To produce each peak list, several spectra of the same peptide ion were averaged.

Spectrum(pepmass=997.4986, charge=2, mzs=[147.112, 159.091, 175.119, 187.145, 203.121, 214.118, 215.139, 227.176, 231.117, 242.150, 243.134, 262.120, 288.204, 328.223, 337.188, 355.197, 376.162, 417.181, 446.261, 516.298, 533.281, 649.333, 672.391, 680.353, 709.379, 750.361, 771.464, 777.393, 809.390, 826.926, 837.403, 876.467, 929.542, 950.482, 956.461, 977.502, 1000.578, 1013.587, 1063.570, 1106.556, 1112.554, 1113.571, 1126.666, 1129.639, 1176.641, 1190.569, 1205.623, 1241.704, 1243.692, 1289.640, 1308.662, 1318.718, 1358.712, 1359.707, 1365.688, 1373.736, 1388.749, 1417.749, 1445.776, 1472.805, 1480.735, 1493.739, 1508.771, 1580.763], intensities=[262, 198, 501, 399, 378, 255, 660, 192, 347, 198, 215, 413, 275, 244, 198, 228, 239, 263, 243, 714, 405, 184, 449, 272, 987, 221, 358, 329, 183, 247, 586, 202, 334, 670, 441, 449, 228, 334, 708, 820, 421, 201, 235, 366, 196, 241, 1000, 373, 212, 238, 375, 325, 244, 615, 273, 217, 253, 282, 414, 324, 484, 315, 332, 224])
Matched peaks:
y1 +R	175.12
y5	649.33
y6 +Q	777.39
y7 +V	876.47
y8 +T	977.50
y9 +E	1106.56
y10 +V	1205.62
y11 +L	1318.72
y12 +W[Trp->Kynurenin]	1508.77
b2 +IE	243.13
a2	215.14
imm(W)	159.09
Match: IEGGEW[Trp->Kynurenin]LVETVQMLTER [confident]
Modifications: oxidation to kynurenine on W6
Chemical formula: C86H140N22O30S
Theoretical neutral mass: 1992.9826 Da
Share of listed intensity explained: 23%
Protein match: 3-methyl-2-oxobutanoate hydroxymethyltransferase (panB, P31057)
Residues the ladder does not order: I1-E2, G3-E5, M13-E16

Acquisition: Sampled organism(s): Escherichia coli. MS/MS fragmentation: HCD.